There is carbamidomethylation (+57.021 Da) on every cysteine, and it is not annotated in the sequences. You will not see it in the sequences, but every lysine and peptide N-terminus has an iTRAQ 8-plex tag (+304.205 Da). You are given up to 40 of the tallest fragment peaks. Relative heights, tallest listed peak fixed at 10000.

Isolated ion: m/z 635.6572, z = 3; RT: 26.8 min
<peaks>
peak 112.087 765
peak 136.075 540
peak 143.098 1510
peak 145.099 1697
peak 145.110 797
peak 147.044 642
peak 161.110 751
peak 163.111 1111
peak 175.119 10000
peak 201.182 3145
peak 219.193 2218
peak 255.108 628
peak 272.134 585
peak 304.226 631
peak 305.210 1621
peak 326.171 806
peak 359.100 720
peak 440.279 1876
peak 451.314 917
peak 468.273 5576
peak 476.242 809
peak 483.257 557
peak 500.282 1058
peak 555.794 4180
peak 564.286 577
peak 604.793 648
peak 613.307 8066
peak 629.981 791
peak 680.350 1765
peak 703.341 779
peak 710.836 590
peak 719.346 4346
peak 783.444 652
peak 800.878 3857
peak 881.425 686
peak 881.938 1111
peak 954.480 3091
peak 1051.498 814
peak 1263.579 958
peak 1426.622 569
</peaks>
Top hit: YPDN[Deamidated]RPHGYPLDR (0.99)
Chemical formula: C78[13C]7H125N24[15N]O25
Calculated monoisotopic mass: 1903.9484 Da
Error: +0.7 ppm
Explained intensity: 67%
Backbone bonds with an ion: 6 of 12
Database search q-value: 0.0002
Observed mass: 1903.950 Da
Order not shown by the fragments: P2-D3, P6-Y9, P10-D12
Ion assignments: 175.119 -> y1, 500.282 -> y4, 954.480 -> y8, 555.794 -> y9 2+, 613.307 -> y10 2+, 719.346 -> y12 2+, 468.273 -> b1, 680.350 -> b3, 476.242 -> b5 2+, 703.341 -> b9 2+, 272.134 -> y2-H2O, 483.257 -> y4-NH3, 604.793 -> y10-NH3 2+, 710.836 -> y12-NH3 2+, 440.279 -> a1, 629.981 -> parent-NH3 3+, 326.171 -> int(PLD), 112.087 -> imm(R-NH3), 136.075 -> imm(Y), 305.210 -> cleaved tag

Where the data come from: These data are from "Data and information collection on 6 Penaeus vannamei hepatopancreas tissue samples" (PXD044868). The sample originates from Penaeus vannamei. The sample: material: hepatopancreas; treatment: white spot syndrome virus infection; time: 12 h post infection. Enzyme used for proteolysis: trypsin. Recorded on Q Exactive HF.